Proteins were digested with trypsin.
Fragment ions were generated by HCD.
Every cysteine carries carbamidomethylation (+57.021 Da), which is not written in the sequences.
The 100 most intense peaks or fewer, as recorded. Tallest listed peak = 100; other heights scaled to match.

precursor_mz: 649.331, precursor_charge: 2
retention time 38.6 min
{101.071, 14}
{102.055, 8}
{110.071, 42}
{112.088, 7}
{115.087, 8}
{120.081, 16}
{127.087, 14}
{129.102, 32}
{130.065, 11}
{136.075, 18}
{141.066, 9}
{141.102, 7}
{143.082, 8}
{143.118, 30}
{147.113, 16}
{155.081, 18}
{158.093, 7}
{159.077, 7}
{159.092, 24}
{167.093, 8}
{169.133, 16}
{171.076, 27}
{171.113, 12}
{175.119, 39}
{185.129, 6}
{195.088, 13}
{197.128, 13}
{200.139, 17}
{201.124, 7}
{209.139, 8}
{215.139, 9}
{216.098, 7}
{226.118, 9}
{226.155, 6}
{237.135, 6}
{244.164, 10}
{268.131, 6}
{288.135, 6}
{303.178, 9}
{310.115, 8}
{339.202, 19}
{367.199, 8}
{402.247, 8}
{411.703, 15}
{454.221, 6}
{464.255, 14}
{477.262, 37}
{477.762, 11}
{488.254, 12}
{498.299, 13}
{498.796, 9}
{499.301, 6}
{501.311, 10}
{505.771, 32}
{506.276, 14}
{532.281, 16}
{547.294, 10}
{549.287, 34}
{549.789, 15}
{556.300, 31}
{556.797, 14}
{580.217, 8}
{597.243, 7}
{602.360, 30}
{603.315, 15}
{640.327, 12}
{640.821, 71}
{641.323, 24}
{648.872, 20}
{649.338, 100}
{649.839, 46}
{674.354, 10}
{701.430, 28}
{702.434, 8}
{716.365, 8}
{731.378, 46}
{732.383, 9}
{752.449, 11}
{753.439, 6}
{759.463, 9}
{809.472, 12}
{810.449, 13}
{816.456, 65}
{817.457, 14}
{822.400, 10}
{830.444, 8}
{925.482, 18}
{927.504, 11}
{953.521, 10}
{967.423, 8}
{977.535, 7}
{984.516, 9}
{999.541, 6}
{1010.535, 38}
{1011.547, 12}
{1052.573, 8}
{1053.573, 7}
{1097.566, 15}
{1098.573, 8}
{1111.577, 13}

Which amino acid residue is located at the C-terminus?
Residue: arginine (R).

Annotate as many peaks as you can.
y_1: 175.119
y_2: 303.178
y_3: 402.247
y_4: 501.311
y_5: 602.360
y_6: 701.430
y_7: 816.456
y_8: 953.521
y_8++: 477.262
y_9: 1010.535
y_9++: 505.771
y_10: 1111.577
y_10++: 556.300
b_2: 288.135
b_5: 597.243
y_1-NH3: 158.093
y_10-H2O++: 547.294
b_5-NH3: 580.217
precursor-H2O++: 640.327
precursor-NH3++: 640.821
precursor++: 649.338
internal GHN[Deamidated]: 310.115
Q immonium: 101.071
H immonium: 110.071
R-NH3 immonium: 112.088
W immonium: 159.092
y_8++ 13C: 477.762
y_9++ 13C: 506.276
y_10++ 13C: 556.797
precursor-NH3++ 13C: 641.323
precursor++ 13C: 649.839
y_6 13C: 702.434
y_7 13C: 817.457
y_9 13C: 1011.547

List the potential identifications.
{"WTGHN[Deamidated]VTVVQR": "90%"}

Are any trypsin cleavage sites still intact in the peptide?
None present.

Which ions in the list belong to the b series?
b2 and b5.